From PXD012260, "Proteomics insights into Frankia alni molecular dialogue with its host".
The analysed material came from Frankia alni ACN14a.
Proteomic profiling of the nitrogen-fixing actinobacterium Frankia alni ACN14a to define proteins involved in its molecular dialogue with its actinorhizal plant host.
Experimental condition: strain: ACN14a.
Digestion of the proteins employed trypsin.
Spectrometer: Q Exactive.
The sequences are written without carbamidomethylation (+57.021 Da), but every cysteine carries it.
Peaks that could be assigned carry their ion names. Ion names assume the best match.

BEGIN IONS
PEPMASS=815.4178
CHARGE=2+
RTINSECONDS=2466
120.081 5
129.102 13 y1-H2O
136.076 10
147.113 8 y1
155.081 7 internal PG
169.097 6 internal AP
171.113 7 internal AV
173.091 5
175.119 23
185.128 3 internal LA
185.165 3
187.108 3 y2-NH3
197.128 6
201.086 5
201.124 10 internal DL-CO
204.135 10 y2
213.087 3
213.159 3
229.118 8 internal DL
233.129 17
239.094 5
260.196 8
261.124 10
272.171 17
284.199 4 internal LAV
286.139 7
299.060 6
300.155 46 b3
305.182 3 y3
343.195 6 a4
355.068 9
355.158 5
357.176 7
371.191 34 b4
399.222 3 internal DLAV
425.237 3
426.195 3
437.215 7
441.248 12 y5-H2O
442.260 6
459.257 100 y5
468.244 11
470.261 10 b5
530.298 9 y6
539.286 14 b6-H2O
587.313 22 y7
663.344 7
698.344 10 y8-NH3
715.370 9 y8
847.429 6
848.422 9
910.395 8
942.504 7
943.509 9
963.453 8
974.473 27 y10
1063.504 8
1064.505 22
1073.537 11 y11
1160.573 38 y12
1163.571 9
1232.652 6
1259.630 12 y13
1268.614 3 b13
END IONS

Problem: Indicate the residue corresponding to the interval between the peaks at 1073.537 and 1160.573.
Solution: That is a gap of 87.036, so it matches serine (S) (residue mass 87.032).

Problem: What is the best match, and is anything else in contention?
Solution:
1. ADLAVSVCVQGAPGTGK 99%

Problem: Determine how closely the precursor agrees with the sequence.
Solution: The error is +1.1 ppm relative to the theoretical m/z of 815.4169.

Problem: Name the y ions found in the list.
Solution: y1, y2, y3, y5, y6, y7, y8, y10, y11, y12 and y13.